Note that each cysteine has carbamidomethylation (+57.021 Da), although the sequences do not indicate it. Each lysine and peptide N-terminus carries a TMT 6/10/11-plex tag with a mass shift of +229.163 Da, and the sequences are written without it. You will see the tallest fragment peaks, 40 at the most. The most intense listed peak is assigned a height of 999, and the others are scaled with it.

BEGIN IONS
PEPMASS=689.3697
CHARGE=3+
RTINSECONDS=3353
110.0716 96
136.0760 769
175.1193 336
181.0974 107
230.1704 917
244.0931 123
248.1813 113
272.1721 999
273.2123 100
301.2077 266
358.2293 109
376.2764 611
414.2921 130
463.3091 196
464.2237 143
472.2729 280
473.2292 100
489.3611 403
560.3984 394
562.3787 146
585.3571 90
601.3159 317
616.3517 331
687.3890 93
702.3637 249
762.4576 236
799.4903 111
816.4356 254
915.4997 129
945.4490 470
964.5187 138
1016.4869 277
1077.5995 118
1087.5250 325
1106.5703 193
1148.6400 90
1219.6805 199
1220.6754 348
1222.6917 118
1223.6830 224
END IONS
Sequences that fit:
- QNETQDAAYQQALK - 99%
Modifications: only the fixed ones; Chemical formula: C83[13C]8H146N22[15N]2O30; Precursor error: +1.3 ppm; Share of listed intensity explained: 50%; Backbone bonds with an ion: 10 of 13; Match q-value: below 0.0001; Protein match: SD19268p (Dmel\CG8778, A1Z934); Location: 220-233; Neutral mass: 2065.087 Da; Order not shown by the fragments: Q5-D6, Y9-Q11
Peak assignments: y1 (376.2764) | y2 (489.3611) | y3 (560.3984) | b1 (358.2293) | b2 (472.2729) | b3 (601.3159) | b4 (702.3637) | b6 (945.4490) | b7 (1016.4869) | b8 (1087.5250) | y5-NH3 (799.4903) | NE internal (244.0931) | Y immonium (136.0760) | tag ion (230.1704)

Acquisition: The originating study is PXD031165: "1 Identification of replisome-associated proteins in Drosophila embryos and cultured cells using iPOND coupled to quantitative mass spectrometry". Sampled organism(s): Drosophila melanogaster. Sample details: extract: iPOND streptavidin pull-down of EdU-labelled nascent chromatin; multiplexed conditions: EdU pulse and thymidine chase replicates. Enzymatic digestion was performed using trypsin. These are HCD spectra.